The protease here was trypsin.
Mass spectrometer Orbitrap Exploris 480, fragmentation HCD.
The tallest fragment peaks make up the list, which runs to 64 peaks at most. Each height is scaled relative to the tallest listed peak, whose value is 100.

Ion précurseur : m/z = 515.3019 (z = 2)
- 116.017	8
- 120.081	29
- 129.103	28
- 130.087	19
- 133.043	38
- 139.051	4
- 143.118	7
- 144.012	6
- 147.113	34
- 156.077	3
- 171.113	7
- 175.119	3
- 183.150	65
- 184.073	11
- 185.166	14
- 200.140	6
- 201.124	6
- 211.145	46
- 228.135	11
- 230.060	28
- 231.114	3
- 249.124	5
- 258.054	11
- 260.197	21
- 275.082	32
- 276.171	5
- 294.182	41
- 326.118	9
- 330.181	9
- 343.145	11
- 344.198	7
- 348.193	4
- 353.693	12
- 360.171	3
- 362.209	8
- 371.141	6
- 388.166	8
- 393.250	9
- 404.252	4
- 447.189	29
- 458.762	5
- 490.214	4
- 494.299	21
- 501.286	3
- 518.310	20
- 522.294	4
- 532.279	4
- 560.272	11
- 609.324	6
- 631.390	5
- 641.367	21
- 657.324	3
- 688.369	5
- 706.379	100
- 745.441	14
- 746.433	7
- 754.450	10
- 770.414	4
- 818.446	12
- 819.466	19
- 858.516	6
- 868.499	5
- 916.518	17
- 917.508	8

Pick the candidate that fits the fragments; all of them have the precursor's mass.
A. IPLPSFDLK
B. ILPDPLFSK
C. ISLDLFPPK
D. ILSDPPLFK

Option A. For the b and y ions, the match counts are 11 for A, 6 for B, 4 for C and 4 for D.

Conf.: 99%
Peaks accounted for: {"imm F": 120.081, "y1-H2O": 129.103, "y1-NH3": 130.087, "y1": 147.113, "a2": 183.150, "b2": 211.145, "y2": 260.197, "y6(2+)": 353.693, "internal PSFD": 447.189, "y8(2+)": 458.762, "y4": 522.294, "internal PSFDL": 560.272, "y5": 609.324, "internal PLPSFD": 657.324, "y6-H2O": 688.369, "y6": 706.379, "b7": 770.414, "y7": 819.466, "y8": 916.518}